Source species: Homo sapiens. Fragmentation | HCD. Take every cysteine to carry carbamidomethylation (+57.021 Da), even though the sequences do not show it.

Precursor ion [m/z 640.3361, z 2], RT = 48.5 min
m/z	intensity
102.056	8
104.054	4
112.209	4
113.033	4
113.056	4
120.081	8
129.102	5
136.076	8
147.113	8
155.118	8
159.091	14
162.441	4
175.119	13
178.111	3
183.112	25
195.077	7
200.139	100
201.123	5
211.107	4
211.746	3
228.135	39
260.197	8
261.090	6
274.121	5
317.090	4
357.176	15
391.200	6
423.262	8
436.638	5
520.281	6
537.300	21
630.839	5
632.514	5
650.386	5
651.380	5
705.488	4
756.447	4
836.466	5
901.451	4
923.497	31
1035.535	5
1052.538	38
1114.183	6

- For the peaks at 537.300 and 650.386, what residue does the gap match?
  The residue mass of leucine or isoleucine (L/I) is 113.084, which matches the gap of 113.086.

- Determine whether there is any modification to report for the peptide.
  The answer is no.

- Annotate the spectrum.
  147.11 [y1 +K], 260.20 [y2 +L], 423.26 [y3 +Y], 537.30 [y4 +N], 650.39 [y5 +L], 836.47 [y6 +W], 923.50 [y7 +S], 1052.54 [y8 +E], 228.14 [b2 +NL], 357.18 [b3 +E], 129.10 [y1-H2O], 520.28 [y4-NH3], 211.11 [b2-NH3], 200.14 [a2], 274.12 [int SW], 391.20 [int LNY], 102.06 [E immonium], 136.08 [Y immonium], 159.09 [W immonium]

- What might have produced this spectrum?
  NLESWLNYLK
Certainty: 0.99

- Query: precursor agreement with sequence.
  Against the calculated m/z of 640.3377, the error is -2.5 ppm.

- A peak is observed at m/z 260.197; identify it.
  m/z 260.197 represents y2, namely the last 2 residues (LK), charge 1+.

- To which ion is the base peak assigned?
  The signal at m/z 200.139 corresponds to a2, namely the first 2 residues (NL), charge 1+, minus CO.